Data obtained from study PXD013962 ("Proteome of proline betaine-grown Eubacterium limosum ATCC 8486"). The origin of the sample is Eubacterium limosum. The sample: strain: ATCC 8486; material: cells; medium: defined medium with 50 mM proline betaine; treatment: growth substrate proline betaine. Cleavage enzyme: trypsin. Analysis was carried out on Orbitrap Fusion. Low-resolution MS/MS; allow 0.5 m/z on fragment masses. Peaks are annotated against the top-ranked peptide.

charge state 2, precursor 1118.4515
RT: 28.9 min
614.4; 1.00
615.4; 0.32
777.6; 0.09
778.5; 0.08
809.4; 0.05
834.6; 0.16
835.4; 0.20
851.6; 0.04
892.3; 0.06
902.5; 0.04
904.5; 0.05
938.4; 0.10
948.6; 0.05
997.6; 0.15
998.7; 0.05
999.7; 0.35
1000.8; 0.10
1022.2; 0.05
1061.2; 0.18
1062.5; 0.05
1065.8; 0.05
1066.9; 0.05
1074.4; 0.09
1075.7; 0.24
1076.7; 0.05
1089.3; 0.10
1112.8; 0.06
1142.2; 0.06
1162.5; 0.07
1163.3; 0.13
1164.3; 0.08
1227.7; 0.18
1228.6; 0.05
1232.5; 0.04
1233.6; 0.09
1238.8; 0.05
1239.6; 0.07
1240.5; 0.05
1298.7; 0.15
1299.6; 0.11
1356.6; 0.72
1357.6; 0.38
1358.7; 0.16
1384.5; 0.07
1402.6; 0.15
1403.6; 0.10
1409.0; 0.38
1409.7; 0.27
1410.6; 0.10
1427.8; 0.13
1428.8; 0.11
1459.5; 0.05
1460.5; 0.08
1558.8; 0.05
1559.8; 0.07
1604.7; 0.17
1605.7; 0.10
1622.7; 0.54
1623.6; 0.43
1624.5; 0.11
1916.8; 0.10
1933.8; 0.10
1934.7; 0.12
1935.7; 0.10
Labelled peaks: 614.4: y6, 777.6: y7 +Y, 834.6: y8 +G, 997.6: y9 +Y, 1112.8: y10 +D, 1227.7: y11 +D, 1298.7: y12 +A, 1427.8: y13 +E, 1558.8: y14 +M, 809.4: b6, 938.4: b7 +E, 1239.6: b10 +ADD, 1402.6: b11 +Y, 1459.5: b12 +G, 1622.7: b13 +Y, 1933.8: b16 +PTI, 1409.7: y13-H2O, 835.4: y15-H2O(2+), 1384.5: b11-H2O, 1604.7: b13-H2O, 615.4: y6 isotope, 998.7: y9 isotope, 1228.6: y11 isotope, 1240.5: b10 isotope, 1299.6: y12 isotope, 1403.6: b11 isotope, 1410.6: y13-H2O isotope, 1428.8: y13 isotope, 1605.7: b13-H2O isotope, 1623.6: b13 isotope, 1934.7: b16 isotope
Match: IC(+57.02)DC(+57.02)EMEADDYGYPTIGAR
Probability: 0.99
PTMs: carbamidomethylation on C2 and carbamidomethylation on C4 | Share of listed intensity explained: 55% | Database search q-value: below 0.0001 | Neutral mass: 2234.888 Da